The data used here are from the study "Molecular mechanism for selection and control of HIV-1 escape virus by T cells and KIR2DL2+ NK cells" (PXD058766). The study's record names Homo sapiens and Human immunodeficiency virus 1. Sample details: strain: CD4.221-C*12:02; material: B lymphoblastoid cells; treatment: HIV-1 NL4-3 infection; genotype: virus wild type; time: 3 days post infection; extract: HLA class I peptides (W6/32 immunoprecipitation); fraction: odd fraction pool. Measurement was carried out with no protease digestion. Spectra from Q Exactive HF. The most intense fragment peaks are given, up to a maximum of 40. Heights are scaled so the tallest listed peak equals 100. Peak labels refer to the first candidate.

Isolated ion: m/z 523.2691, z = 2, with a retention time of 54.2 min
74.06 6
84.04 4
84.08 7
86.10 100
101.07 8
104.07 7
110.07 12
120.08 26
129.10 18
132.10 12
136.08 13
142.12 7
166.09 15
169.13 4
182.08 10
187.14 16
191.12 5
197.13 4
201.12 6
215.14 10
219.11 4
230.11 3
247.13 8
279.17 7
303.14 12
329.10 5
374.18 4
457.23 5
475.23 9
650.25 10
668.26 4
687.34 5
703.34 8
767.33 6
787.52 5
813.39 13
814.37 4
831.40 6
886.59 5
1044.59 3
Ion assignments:
y1+ +F: 166.09
y2+ +H: 303.14
y3+ +A: 374.18
y4+ +T: 475.23
y6+ +DI: 703.34
y7+ +Q: 831.40
b2+ +LT: 215.14
y7-H2O+: 813.39
y7-NH3+: 814.37
b2-H2O+: 197.13
a2+: 187.14
internal TQ: 230.11
immonium T: 74.06
immonium Q-NH3: 84.04
immonium L/I: 86.10
immonium Q: 101.07
immonium H: 110.07
immonium F: 120.08
Sequence: LTQDITAHF
Conf.: 0.99
Precursor mass error: -0.3 ppm
Cleavages seen: 6 of 8
Source protein: Fanconi anemia group A protein (FANCA, O15360)
Order taken from the database: L1-T2, D4-I5